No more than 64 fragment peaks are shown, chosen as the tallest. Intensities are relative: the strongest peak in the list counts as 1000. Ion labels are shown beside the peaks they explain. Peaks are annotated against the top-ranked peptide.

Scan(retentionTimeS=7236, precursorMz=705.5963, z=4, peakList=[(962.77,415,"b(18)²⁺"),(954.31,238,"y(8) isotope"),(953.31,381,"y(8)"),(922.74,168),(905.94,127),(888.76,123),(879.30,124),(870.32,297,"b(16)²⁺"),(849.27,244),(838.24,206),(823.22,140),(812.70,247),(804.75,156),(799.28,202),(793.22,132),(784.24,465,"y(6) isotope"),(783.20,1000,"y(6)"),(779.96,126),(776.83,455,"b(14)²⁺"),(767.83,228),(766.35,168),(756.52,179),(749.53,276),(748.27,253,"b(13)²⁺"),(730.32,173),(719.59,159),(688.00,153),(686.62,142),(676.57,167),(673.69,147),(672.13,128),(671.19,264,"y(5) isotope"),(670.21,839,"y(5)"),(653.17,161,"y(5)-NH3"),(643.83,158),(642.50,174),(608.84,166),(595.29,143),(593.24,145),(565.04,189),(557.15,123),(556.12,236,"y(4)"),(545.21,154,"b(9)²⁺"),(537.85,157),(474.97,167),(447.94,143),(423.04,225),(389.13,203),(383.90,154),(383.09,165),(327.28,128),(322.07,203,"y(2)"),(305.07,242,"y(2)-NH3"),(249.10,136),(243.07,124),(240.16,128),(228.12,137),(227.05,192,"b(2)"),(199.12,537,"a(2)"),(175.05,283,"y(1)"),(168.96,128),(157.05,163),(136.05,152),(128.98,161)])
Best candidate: LLLQHAM[Oxidation]EHGSFDGADQGLLNSFFR (very high)
Modifications: oxidation on M7
Calculated mass: 2818.3497 Da
Bond coverage: 12 of 24
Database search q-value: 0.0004
Protein's organism: Homo sapiens
Neutral mass: 2818.356 Da

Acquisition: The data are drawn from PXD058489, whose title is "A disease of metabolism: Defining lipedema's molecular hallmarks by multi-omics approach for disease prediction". Organism: Homo sapiens. Experimental condition: run type: fraction series; material: subcutaneous adipose tissue; fraction: gel slice 1. Proteolysis was carried out with trypsin. Acquisition instrument: Orbitrap Fusion Lumos. Low-resolution MS/MS; allow 0.5 m/z on fragment masses.